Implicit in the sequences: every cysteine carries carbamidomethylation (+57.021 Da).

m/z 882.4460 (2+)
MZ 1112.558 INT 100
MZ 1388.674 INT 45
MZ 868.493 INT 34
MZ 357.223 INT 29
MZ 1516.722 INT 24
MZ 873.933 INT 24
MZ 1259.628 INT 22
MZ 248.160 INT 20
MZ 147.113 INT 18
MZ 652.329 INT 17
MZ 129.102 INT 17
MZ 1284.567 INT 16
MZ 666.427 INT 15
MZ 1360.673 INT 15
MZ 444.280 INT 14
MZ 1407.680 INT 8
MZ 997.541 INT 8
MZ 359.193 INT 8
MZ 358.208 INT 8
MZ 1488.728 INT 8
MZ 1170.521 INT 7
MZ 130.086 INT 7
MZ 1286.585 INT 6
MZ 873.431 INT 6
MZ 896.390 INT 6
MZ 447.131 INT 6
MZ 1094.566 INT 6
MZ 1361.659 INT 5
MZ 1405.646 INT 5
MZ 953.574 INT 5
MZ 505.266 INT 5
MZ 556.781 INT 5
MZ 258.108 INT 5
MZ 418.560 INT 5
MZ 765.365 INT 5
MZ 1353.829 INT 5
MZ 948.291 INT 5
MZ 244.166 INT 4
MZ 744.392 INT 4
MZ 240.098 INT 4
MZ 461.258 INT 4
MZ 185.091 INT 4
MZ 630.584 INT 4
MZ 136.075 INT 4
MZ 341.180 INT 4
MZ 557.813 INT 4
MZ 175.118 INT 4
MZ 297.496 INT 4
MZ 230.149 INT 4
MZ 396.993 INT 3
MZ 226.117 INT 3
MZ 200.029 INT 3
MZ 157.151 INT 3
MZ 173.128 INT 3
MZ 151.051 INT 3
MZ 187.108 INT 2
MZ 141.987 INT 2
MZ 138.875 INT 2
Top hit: TVRPLVSDEDFEQTK, 99%
Elemental formula: C76H122N20O28
Error: +2.1 ppm
Share of listed intensity explained: 76%
Cleavages seen: 9 of 14
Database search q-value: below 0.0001
Organism: Mytilus edulis
Order taken from the database: T1-R3, P4-V6, S7-D8
Fragment ions:
* 129.102 = y1-H2O+
* 130.086 = y1-NH3+
* 147.113 = y1+
* 173.128 = a2+
* 187.108 = internal VS
* 230.149 = y2-H2O+
* 240.098 = internal EQ-H2O
* 248.160 = y2+
* 258.108 = internal EQ
* 357.223 = b3+
* 358.208 = y3-H2O+
* 359.193 = y3-NH3+
* 505.266 = y4+
* 556.781 = b10++
* 652.329 = y5+
* 666.427 = b6+
* 868.493 = b8+
* 873.431 = precursor-H2O++
* 873.933 = precursor-NH3++
* 896.390 = y7+
* 997.541 = b9+
* 1112.558 = b10+
* 1259.628 = b11+
* 1360.673 = a12+
* 1388.674 = b12+
* 1407.680 = y12+
* 1488.728 = a13+
* 1516.722 = b13+

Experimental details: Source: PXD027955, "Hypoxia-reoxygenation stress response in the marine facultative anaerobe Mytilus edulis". Organism: Mytilus edulis. Recorded for this sample: material: digestive gland mitochondria; extract: phosphoprotein enrichment; treatment: hypoxia-reoxygenation (10 min anoxia, 15 min reoxygenation). Enzyme used for proteolysis: trypsin. Note that the instrument was Q Exactive.